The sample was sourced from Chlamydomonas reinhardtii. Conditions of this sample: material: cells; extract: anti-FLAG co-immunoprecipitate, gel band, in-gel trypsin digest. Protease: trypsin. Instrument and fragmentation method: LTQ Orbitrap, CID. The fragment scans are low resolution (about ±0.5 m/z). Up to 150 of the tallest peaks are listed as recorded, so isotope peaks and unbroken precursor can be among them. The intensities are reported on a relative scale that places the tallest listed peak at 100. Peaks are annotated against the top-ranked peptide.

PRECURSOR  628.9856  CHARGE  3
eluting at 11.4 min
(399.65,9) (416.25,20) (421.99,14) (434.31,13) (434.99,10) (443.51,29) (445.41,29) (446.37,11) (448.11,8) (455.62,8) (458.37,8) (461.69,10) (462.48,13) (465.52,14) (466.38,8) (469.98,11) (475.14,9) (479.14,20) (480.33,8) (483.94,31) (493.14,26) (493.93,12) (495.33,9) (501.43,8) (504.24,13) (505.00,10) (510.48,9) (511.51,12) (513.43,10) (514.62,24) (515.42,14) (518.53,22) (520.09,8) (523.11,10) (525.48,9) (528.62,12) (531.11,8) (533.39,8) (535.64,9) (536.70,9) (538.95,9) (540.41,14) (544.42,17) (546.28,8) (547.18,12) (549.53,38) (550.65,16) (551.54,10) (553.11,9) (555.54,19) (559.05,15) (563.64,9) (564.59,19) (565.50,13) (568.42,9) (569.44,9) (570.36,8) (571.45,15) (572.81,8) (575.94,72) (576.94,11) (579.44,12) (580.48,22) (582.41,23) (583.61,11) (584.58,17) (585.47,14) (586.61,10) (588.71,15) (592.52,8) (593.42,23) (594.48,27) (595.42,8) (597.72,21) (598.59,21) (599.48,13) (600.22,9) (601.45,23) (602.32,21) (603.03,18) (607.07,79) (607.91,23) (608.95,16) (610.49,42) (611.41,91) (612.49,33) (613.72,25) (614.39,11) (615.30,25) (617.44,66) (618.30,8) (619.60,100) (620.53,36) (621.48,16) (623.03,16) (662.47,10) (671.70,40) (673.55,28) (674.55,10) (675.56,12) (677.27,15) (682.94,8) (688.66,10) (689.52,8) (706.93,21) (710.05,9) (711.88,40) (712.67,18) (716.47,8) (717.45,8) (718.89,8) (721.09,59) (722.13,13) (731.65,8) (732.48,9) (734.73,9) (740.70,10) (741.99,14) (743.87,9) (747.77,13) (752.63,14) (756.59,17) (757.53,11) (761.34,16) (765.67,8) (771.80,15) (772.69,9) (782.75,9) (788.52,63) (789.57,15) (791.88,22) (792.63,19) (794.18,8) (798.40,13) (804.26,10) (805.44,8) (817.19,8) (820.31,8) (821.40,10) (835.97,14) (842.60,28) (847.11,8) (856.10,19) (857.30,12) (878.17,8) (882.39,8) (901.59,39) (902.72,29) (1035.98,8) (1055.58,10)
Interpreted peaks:
445.41,y4
673.55,y6
788.52,y7
901.59,y8
533.39,b5
798.40,b8
443.51,b9 2+
549.53,b11 2+
607.07,b12 2+
671.70,b13 2+
721.09,b14 2+
544.42,y5 or y10 2+
856.10,y16 2+ or b17 2+
446.37,y4 isotope
674.55,y6 isotope
789.57,y7 isotope
902.72,y8 isotope
Possible identities:
#1 SSETKGAHSVLDEVAQAR (99%)
Modifications: none | Chemical formula: C77H129N25O30 | Calculated monoisotopic mass: 1883.9337 Da | Precursor error: +0.7 ppm | Intensity explained: 20% | Backbone bonds with an ion: 8 of 17 | Order taken from the database: S1-K5, G6-H8, A15-R18